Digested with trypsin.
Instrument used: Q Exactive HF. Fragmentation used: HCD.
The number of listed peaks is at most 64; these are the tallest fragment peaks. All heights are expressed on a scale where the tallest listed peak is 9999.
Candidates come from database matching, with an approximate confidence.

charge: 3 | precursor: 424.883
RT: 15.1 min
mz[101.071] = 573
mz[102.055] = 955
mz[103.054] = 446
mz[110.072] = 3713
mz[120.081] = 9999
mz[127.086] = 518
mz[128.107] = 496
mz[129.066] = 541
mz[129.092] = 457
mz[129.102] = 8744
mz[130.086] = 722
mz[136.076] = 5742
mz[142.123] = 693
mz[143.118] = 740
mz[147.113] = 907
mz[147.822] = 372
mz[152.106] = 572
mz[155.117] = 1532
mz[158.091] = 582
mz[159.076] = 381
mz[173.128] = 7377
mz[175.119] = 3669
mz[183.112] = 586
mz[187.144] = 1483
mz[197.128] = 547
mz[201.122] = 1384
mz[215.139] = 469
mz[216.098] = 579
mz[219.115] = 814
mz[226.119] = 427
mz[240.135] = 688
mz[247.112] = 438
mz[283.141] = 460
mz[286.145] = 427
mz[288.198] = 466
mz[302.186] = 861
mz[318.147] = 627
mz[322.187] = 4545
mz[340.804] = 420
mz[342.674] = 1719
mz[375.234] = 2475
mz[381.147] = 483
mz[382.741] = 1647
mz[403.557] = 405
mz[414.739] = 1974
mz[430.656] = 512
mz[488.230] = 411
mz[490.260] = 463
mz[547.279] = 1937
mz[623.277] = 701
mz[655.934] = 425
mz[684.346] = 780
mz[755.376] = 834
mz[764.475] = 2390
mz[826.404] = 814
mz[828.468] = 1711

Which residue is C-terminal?
Arginine, written R.

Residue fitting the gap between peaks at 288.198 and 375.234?
The step is 87.036; serine (S) has residue mass 87.032 and matches it.

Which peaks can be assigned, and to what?
- 175.119: y1
- 288.198: y2
- 375.234: y3
- 490.260: y4
- 547.279: y5
- 684.346: y6
- 342.674: y6 2+
- 755.376: y7
- 826.404: y8
- 201.122: b2
- 158.091: y1-NH3
- 183.112: b2-H2O
- 173.128: a2
- 318.147: internal M(+15.99)VA
- 381.147: internal AHGN(+0.98)
- 110.072: imm(H)

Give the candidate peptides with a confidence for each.
TVM(+15.99)VAAHGN(+0.98)SLR
Estimated probability: 0.99